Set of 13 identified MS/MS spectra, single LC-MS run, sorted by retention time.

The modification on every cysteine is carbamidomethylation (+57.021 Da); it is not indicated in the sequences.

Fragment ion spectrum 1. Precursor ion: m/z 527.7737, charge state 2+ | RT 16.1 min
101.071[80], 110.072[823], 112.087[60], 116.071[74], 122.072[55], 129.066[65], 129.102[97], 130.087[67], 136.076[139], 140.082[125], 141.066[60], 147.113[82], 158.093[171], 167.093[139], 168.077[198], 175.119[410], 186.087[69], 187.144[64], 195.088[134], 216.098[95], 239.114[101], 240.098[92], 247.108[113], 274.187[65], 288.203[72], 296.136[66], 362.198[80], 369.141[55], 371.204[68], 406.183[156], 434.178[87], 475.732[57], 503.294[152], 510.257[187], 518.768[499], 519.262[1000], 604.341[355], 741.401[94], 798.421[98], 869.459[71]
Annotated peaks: a1 (101.071), Imm-H (110.072), Imm-R-NH3 (112.087), int GA (129.066), a2 (158.093), int GH-CO (167.093), b2-H2O (168.077), y1 (175.119), b2 (186.087), int GH (195.088), int TN (216.098), b3-H2O (239.114), b3-NH3 (240.098), y2 (288.203), b4-H2O (296.136), y6-H2O²⁺ (362.198), y6²⁺ (371.204), b5-NH3 (434.178), y4 (503.294), precursor-H2O²⁺ (518.768), precursor-NH3²⁺ (519.262), y5 (604.341), y6 (741.401), y7 (798.421), y8 (869.459)
Potential peptides:
1) QGAGHTNTLR: 0.99
Theoretical neutral mass: 1053.5316 Da
Mass error: +1.2 ppm
Bond coverage: 7 of 9

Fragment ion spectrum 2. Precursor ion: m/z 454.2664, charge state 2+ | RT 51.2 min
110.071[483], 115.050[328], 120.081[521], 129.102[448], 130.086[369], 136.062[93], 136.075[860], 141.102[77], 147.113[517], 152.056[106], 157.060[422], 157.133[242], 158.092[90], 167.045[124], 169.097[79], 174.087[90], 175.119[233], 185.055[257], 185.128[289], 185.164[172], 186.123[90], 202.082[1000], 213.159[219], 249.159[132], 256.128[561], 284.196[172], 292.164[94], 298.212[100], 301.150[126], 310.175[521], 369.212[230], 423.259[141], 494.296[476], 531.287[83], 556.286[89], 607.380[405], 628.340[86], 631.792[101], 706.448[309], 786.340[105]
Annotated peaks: y1-H2O (129.102), y1-NH3 (130.086), Imm-Y (136.075), y1 (147.113), int LA-CO (157.133), a2 (174.087), b2-NH3 (185.055), int LA (185.128), int VL-CO (185.164), b2 (202.082), int VL (213.159), int VLA (284.196), y2-H2O (292.164), int LAL (298.212), b3 (301.150), y2 (310.175), y3 (423.259), y4 (494.296), y5 (607.380), y6 (706.448)
Potential peptides:
1) SNVLALYK: 0.99
Theoretical neutral mass: 906.5175 Da
Mass error: +0.9 ppm
Bond coverage: 6 of 7

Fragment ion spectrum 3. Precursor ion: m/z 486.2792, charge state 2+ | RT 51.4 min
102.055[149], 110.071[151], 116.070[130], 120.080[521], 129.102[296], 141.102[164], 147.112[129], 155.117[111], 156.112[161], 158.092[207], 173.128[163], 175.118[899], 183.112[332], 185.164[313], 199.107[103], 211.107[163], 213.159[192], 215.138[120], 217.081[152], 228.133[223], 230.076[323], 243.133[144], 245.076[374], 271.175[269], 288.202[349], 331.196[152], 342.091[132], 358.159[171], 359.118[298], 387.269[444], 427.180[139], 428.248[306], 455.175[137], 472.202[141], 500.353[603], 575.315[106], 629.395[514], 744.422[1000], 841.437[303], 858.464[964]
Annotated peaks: Imm-E (102.055), y1-NH3 (158.092), y1 (175.118), int LV-CO (185.164), b2-NH3 (211.107), int LV (213.159), int EL-CO (215.138), int DE-CO (217.081), b2 (228.133), int ND (230.076), int EL (243.133), int DE (245.076), y2-NH3 (271.175), y2 (288.202), int DEL (358.159), int NDE (359.118), y3 (387.269), b4-NH3 (455.175), b4 (472.202), y4 (500.353), y5 (629.395), y6 (744.422), y7-NH3 (841.437), y7 (858.464)
Potential peptides:
1) INDELVLR: 0.99
Theoretical neutral mass: 970.5447 Da
Mass error: -0.9 ppm
Bond coverage: 7 of 7

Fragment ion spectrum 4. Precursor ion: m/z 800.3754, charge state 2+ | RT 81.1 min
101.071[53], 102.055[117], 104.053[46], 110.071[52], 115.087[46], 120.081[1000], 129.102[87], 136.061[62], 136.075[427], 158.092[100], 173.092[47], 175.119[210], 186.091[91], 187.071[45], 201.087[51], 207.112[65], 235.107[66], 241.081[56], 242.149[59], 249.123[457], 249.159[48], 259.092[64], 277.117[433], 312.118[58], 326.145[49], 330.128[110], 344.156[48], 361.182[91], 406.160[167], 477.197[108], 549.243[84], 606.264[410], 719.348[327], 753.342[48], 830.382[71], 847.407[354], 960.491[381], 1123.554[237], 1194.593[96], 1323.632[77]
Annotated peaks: Imm-Q (101.071), Imm-E (102.055), Imm-M (104.053), Imm-F (120.081), Imm-Y (136.075), y1-NH3 (158.092), int EA-CO (173.092), y1 (175.119), int GE (187.071), int EA (201.087), int AY-CO (207.112), int AY (235.107), int EE-H2O (241.081), int LQ (242.149), a2 (249.123), int EE (259.092), b2 (277.117), int EEA-H2O (312.118), int EEA (330.128), y3-NH3 (344.156), y3 (361.182), b3 (406.160), b4 (477.197), y5 (549.243), y6 (606.264), y7 (719.348), b6 (753.342), y8-NH3 (830.382), y8 (847.407), y9 (960.491), y10 (1123.554), y11 (1194.593), y12 (1323.632)
Potential peptides:
1) FEEAYLQLGGMGER: 0.99
Theoretical neutral mass: 1598.7399 Da
Mass error: -2.3 ppm
Bond coverage: 10 of 13

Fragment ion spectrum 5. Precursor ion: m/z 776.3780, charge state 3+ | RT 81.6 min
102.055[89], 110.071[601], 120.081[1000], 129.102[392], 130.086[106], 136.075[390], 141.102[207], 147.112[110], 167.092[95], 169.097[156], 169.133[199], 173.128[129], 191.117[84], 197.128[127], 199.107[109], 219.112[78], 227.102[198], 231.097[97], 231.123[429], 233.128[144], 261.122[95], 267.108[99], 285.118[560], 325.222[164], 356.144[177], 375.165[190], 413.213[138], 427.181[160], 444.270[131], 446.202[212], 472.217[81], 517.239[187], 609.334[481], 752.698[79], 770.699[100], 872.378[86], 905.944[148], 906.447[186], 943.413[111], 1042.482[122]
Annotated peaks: Imm-E (102.055), Imm-H (110.071), Imm-F (120.081), Imm-Y (136.075), a2 (141.102), b2 (169.097), int PV-CO (169.133), int FA-CO (191.117), int PV (197.128), int PE-CO (199.107), int FA (219.112), int PE (227.102), int TE (231.097), int PY-CO (233.128), int PY (261.122), y2-H2O (267.108), y2 (285.118), int PVK (325.222), int PEE (356.144), int PYN (375.165), y3 (413.213), int APEE (427.181), b4 (446.202), b5 (517.239), y5 (609.334), y20³⁺ (752.698), precursor-NH3³⁺ (770.699), b8 (872.378), y16²⁺ (905.944), y16²⁺ M+1 (906.447), b9 (943.413), b10 (1042.482)
Potential peptides:
1) APYNAPEEAVFADTEIPVKHE: 0.90
Theoretical neutral mass: 2326.1117 Da
Mass error: +0.2 ppm
Bond coverage: 10 of 20

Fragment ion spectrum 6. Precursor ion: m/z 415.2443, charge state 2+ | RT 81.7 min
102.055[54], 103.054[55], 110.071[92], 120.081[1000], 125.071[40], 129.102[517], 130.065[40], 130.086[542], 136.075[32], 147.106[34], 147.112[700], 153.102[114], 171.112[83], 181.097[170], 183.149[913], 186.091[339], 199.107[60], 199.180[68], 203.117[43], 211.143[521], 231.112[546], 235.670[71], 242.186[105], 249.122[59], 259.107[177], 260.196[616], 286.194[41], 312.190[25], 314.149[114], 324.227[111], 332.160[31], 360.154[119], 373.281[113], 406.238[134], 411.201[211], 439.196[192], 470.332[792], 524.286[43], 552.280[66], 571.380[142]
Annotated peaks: Imm-F (120.081), y1-H2O (129.102), y1-NH3 (130.086), y1 (147.112), int TP-CO (171.112), int TP-H2O (181.097), int PI-CO (183.149), int TP (199.107), int PI (211.143), a2 (231.112), y4²⁺ (235.670), y2-H2O (242.186), int FT (249.122), b2 (259.107), y2 (260.196), y5²⁺ (286.194), int TPI (312.190), int PIL (324.227), a3 (332.160), b3 (360.154), y3 (373.281), precursor-H2O²⁺ (406.238), b4-H2O (439.196), y4 (470.332), b5-H2O (552.280), y5 (571.380)
Potential peptides:
1) [Gln->pyro-Glu]-QFTPILK: 0.99
Theoretical neutral mass: 828.4745 Da
Mass error: -0.6 ppm
Bond coverage: 5 of 6

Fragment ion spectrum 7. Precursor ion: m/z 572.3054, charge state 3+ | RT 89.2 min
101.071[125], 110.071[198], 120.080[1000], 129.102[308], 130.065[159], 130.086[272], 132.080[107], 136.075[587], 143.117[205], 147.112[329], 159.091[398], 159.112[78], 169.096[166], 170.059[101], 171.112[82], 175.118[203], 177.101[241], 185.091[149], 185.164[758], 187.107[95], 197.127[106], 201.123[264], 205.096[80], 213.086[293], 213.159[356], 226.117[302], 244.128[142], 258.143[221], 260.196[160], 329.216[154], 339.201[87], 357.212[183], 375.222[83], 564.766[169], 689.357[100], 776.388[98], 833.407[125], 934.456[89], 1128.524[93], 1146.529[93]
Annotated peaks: Imm-Q (101.071), y1-H2O (129.102), y1-NH3 (130.086), y1 (147.112), Imm-W (159.091), a2 (185.164), b2 (213.159), int VSG-H2O (226.117), int VSG (244.128), int SGL (258.143), y2 (260.196), y3-H2O (357.212), y3 (375.222), y10-H2O²⁺ (564.766), y5 (689.357), y6 (776.388), y7 (833.407), y8 (934.456), y10-H2O (1128.524), y10 (1146.529)
Potential peptides:
1) VIVSGLPDTGSWQDLK: 0.99
Theoretical neutral mass: 1713.8938 Da
Mass error: +0.4 ppm
Bond coverage: 9 of 15

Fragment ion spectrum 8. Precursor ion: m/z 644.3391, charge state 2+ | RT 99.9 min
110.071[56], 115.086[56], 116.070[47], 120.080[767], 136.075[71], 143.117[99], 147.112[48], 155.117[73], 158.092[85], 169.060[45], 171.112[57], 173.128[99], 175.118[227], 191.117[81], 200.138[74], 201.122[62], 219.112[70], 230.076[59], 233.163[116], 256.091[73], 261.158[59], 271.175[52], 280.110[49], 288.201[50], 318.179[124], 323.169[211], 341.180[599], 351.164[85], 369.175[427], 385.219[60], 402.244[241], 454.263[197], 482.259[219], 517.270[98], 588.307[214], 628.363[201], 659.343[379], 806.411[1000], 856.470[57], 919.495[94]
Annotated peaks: Imm-F (120.080), y1-NH3 (158.092), b2 (169.060), int SL-CO (173.128), y1 (175.118), int FA-CO (191.117), int SL (201.122), int FA (219.112), int DN (230.076), int IF-CO (233.163), b3 (256.091), int IF (261.158), y2-NH3 (271.175), y2 (288.201), a4 (341.180), b4-H2O (351.164), b4 (369.175), y3-NH3 (385.219), y3 (402.244), a5 (454.263), b5 (482.259), y4 (517.270), y5 (588.307), y6 (659.343), y7 (806.411), y8 (919.495)
Potential peptides:
1) [Gln->pyro-Glu]-QGSLIFAADNLR: 0.99
Theoretical neutral mass: 1286.6619 Da
Mass error: +1.4 ppm
Bond coverage: 10 of 11

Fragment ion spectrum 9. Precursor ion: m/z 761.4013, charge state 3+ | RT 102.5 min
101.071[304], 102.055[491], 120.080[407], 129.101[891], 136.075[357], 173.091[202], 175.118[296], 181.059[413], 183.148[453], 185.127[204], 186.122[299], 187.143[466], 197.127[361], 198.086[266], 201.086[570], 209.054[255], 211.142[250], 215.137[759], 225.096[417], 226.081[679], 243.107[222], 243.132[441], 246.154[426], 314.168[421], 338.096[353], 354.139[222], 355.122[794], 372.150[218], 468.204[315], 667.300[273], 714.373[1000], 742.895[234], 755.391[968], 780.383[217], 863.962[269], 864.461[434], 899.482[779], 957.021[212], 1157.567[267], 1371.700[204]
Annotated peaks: a1 (101.071), Imm-E (102.055), int AE-CO (173.091), y1 (175.118), int PL-CO (183.148), int LA (185.127), int GK (186.122), int IT-CO (187.143), int IT-H2O (197.127), int AE (201.086), int PL (211.142), int IT (215.137), b2-H2O (225.096), b2-NH3 (226.081), b2 (243.107), int EL (243.132), y2 (246.154), int ELA (314.168), b3-H2O (354.139), b3-NH3 (355.122), b3 (372.150), b4-NH3 (468.204), b6-H2O (667.300), y6 (714.373), y13²⁺ (742.895), precursor-H2O³⁺ (755.391), b7-H2O (780.383), y15²⁺ (863.962), y15²⁺ M+1 (864.461), y8 (899.482), y10 (1157.567), y12 (1371.700)
Potential peptides:
1) QNELAELITLEEGKPLEEAR: 0.99
Theoretical neutral mass: 2281.1802 Da
Mass error: +0.8 ppm
Bond coverage: 10 of 19

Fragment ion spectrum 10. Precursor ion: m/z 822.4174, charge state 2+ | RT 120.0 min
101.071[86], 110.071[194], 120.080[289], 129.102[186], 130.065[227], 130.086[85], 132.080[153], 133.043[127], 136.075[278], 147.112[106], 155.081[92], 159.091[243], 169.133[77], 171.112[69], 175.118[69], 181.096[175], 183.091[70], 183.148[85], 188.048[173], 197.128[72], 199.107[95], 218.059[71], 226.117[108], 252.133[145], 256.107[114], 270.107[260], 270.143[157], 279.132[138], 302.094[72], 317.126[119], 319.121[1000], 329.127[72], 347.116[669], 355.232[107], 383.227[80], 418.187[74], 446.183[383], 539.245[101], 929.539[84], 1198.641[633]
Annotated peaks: y1-H2O (129.102), y1-NH3 (130.086), a1 (133.043), y1 (147.112), int PG (155.081), Imm-W (159.091), int VP-CO (169.133), int PT-CO (171.112), int PT-H2O (181.096), int VP (197.128), int PT (199.107), int PTA-H2O (252.133), int PGD (270.107), int PTA (270.143), a2 (319.121), b2 (347.116), int PTAI (383.227), a3 (418.187), b3 (446.183), int PGDPTA (539.245), y8 (929.539), y11 (1198.641)
Potential peptides:
1) CWVPGDPTAILTWK: 0.90
Theoretical neutral mass: 1642.8177 Da
Mass error: +1.5 ppm
Bond coverage: 4 of 13

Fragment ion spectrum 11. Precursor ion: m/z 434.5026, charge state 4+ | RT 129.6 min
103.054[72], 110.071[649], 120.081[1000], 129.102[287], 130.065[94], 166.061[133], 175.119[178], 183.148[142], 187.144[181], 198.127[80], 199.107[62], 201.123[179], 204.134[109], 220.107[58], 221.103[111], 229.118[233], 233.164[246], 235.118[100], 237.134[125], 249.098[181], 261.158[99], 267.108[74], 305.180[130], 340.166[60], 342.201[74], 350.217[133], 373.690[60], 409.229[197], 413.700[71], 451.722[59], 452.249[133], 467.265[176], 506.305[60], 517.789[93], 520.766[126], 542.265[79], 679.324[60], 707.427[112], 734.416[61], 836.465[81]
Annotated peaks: Imm-H (110.071), Imm-F (120.081), y1 (175.119), int TP (199.107), a2 (201.123), b2 (229.118), int LF-CO (233.164), int PH (235.118), int LF (261.158), b3 (342.201), y3 (409.229), y8²⁺ (467.265), y9²⁺ (517.789), y6 (707.427), y7 (836.465)
Potential peptides:
1) VELFLVTPEGLKPHR: 0.99
Theoretical neutral mass: 1733.9828 Da
Mass error: -0.9 ppm
Bond coverage: 8 of 14
Probably mixed in: VHLVGLDIFTGK, 3+, precursor 433.59. Ions: y2 (204.134), b2 (237.134), y3 (305.180), b3 (350.217), y4 (452.249), b5 (506.305), b7 (734.416)

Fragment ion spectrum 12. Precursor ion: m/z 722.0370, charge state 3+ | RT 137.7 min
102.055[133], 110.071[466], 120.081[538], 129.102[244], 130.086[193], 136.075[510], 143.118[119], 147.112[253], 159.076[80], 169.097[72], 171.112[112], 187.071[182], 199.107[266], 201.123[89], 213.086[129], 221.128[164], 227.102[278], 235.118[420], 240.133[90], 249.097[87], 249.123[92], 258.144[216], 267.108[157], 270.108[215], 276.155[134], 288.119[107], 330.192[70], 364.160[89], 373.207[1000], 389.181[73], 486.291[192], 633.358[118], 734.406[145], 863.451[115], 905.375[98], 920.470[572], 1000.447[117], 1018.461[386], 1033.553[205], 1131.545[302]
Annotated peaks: Imm-E (102.055), Imm-H (110.071), Imm-F (120.081), y1-H2O (129.102), y1-NH3 (130.086), Imm-Y (136.075), int GI-CO (143.118), y1 (147.112), int GE-CO (159.076), int GI (171.112), int GE (187.071), int PE-CO (199.107), int TF-CO (221.128), int PE (227.102), int PH (235.118), int HE-H2O (249.097), int TF (249.123), y2-H2O (258.144), int HE (267.108), int GET-H2O (270.108), y2 (276.155), int GET (288.119), b3-H2O (330.192), int PHE (364.160), y3 (373.207), y4 (486.291), y5 (633.358), y6 (734.406), y7 (863.451), y8 (920.470), b9-H2O (1000.447), b9 (1018.461), y9 (1033.553), b10 (1131.545)
Potential peptides:
1) IPHESFYSGILGETFLPEK: 0.99
Theoretical neutral mass: 2163.0888 Da
Mass error: +0.2 ppm
Bond coverage: 10 of 18

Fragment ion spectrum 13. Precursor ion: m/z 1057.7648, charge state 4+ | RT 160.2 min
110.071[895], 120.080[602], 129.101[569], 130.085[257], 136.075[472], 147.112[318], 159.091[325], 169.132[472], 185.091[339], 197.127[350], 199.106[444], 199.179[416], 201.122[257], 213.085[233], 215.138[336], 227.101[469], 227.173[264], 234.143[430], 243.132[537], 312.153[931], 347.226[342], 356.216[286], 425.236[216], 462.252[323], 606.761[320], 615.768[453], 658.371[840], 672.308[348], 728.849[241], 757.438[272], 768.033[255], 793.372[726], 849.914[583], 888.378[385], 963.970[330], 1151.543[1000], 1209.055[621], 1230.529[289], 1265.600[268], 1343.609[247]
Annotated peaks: Imm-H (110.071), Imm-F (120.080), y1-H2O (129.101), y1-NH3 (130.085), Imm-Y (136.075), y1 (147.112), int VP-CO (169.132), int PS (185.091), int VP (197.127), int PE-CO (199.106), int LL-CO (199.179), int LS (201.122), int DP (213.085), int LE-CO (215.138), int PE (227.101), int LL (227.173), y2 (234.143), int LE (243.132), int DVP (312.153), y3 (347.226), int LLE (356.216), int LDVP (425.236), y4 (462.252), b13-H2O²⁺ (606.761), b13²⁺ (615.768), y6 (658.371), b14²⁺ (672.308), b15²⁺ (728.849), y7 (757.438), y20³⁺ (768.033), b16²⁺ (793.372), b17²⁺ (849.914), b9 (888.378), b19²⁺ (963.970), y20²⁺ (1151.543), y21²⁺ (1209.055), b13 (1230.529), y22²⁺ (1265.600), b14 (1343.609)
Potential peptides:
1) IGGTSYHGDPSSALLELLDPEQNTNFSDHFLDVPVDLSK: 0.90
Theoretical neutral mass: 4227.0284 Da
Mass error: +0.4 ppm
Bond coverage: 14 of 38

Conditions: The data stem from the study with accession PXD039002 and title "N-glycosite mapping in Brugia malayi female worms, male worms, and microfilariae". The sample under study is from Brugia malayi. The enzyme used for digestion was trypsin. Precursors were fragmented using HCD; instrument: Q Exactive.